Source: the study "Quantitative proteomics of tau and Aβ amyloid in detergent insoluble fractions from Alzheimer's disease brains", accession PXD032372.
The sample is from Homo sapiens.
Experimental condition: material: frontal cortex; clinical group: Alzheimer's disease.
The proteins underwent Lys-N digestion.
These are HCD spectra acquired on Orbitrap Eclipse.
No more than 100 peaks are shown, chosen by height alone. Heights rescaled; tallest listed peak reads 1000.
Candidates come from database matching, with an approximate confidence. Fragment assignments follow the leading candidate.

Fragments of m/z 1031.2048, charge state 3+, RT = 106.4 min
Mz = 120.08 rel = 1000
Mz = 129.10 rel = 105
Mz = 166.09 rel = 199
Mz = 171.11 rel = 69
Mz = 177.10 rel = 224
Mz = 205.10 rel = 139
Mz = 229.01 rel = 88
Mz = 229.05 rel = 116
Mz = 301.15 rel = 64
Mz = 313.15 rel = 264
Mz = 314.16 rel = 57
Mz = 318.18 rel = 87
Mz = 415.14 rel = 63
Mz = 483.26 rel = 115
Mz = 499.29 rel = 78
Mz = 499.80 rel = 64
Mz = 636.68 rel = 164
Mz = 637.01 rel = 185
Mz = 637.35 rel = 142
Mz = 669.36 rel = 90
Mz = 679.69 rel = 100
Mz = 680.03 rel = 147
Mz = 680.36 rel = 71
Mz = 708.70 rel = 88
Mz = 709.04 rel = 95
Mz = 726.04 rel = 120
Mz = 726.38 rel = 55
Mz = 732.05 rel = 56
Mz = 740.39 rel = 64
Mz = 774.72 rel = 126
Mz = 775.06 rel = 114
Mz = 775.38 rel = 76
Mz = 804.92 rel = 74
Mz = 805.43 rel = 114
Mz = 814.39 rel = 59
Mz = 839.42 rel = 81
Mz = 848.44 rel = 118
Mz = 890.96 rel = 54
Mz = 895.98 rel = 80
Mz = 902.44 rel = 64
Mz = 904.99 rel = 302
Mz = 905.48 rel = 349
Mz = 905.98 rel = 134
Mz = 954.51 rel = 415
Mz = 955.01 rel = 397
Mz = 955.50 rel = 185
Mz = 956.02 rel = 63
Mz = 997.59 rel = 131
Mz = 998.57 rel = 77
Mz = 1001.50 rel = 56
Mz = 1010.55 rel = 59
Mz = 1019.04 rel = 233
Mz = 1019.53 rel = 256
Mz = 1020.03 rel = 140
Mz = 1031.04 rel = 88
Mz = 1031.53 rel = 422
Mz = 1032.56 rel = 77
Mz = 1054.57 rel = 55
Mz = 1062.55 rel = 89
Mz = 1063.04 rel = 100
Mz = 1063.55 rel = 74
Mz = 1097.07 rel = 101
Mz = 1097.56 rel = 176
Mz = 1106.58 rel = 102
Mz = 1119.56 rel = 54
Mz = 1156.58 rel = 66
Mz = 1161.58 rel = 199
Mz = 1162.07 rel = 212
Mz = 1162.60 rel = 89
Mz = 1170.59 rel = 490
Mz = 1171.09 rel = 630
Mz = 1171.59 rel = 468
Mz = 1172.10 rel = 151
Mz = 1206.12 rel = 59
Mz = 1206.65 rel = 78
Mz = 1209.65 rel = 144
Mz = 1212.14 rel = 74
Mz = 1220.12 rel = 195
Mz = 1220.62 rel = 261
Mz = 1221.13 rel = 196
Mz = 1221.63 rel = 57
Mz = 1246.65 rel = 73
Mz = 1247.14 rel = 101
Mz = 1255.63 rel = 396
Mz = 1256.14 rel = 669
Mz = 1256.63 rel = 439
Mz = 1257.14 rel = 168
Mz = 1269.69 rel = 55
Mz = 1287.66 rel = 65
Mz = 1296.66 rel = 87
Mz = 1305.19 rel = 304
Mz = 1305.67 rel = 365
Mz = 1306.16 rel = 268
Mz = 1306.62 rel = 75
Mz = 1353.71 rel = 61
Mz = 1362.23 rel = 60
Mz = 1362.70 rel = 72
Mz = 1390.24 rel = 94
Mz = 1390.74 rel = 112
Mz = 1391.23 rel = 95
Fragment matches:
m/z 166.09: y1+ +F
m/z 313.15: y2+ +F
m/z 483.26: y4+ +IG
m/z 997.59: b10+
m/z 499.29: b10++
m/z 1209.65: b12+ +PD
m/z 669.36: b14++ +GA
m/z 740.39: b16++ +AA
m/z 804.92: b17++ +E
m/z 848.44: b18++ +S
m/z 904.99: b19++ +L
m/z 954.51: b20++ +V
m/z 1019.04: b21++ +E
m/z 1062.55: b22++ +S
m/z 1170.59: b24++ +SE
m/z 1220.12: b25++ +V
m/z 1255.63: b26++ +A
m/z 1305.19: b27++ +V
m/z 1390.24: b29++ +IG
m/z 839.42: b18-H2O++
m/z 895.98: b19-H2O++
m/z 1097.07: b23-H2O++
m/z 1097.56: b23-NH3++
m/z 1161.58: b24-H2O++
m/z 1246.65: b26-H2O++
m/z 1247.14: b26-NH3++
m/z 1296.66: b27-NH3++
m/z 171.11: internal VA
m/z 177.10: internal GF-CO
m/z 205.10: internal GF
m/z 318.18: internal IGF
m/z 120.08: Imm-F
m/z 314.16: y2+ M+1
m/z 805.43: b17++ M+1
m/z 955.01: b20++ M+1
m/z 1162.07: b24-H2O++ M+1
m/z 1171.09: b24++ M+1
m/z 1171.59: b24++ M+2
m/z 1172.10: b24++ M+3
m/z 1220.62: b25++ M+1
m/z 1221.13: b25++ M+2
m/z 1221.63: b25++ M+3
m/z 1256.14: b26++ M+1
m/z 1256.63: b26++ M+2
m/z 1257.14: b26++ M+3
m/z 1390.74: b29++ M+1
m/z 1391.23: b29++ M+2
Interpretation: KRTGPAATTLPDGAAAESLVESSEVAVIGFF (99%)
PTMs: none | Monoisotopic mass: 3090.5873 Da | Mass error: +1.7 ppm | Matched intensity: 63% | Protein's organism: Homo sapiens